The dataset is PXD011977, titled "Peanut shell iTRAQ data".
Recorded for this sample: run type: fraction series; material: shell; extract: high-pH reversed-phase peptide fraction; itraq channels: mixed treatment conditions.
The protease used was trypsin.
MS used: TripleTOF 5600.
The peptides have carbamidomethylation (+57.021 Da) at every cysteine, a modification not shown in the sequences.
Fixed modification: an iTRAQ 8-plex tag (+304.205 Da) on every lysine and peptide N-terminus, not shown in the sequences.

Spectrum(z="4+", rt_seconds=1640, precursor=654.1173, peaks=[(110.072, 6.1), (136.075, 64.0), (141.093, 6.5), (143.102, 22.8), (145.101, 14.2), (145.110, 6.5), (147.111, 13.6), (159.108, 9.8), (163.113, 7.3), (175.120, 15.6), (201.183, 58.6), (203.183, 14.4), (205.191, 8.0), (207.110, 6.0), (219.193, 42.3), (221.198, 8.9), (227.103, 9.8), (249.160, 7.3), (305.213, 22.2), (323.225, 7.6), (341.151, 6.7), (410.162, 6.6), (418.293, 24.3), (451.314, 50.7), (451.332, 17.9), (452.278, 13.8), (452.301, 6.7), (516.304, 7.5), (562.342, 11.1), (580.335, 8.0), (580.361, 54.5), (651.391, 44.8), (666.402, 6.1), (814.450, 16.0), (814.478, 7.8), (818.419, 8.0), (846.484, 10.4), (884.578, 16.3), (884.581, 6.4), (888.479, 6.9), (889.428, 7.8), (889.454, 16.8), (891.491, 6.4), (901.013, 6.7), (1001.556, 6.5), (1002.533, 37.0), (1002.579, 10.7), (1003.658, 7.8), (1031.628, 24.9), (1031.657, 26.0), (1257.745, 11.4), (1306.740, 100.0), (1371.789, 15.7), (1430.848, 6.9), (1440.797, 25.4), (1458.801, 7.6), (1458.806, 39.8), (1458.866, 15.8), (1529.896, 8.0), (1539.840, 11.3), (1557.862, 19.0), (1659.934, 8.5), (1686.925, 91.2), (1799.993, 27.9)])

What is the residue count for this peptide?
Residue count: 14.

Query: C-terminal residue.
Lysine, written K.

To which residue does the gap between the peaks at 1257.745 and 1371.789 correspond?
A residue mass of 114.043, that of asparagine (N), matches the observed gap of 114.044.

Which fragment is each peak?
136.075 = immonium Y, 227.103 = internal PE, 305.213 = cleaved tag, 451.314 = y1, 452.278 = b1, 562.342 = y2-H2O, 580.361 = y2, 651.391 = y3, 814.450 = y4, 884.581 = b2, 891.491 = b10-H2O^2, 1003.658 = a3, 1031.657 = b3, 1257.745 = b5, 1371.789 = b6, 1440.797 = b7-H2O, 1458.806 = b7, 1539.840 = b8-H2O, 1557.862 = b8, 1686.925 = b9, 1799.993 = b10

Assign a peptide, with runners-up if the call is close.
  FKFPENSVELYAEK: 0.99

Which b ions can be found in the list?
b1, b2, b3, b5, b6, b7, b8, b9 and b10.

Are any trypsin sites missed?
1 left uncut: after K2.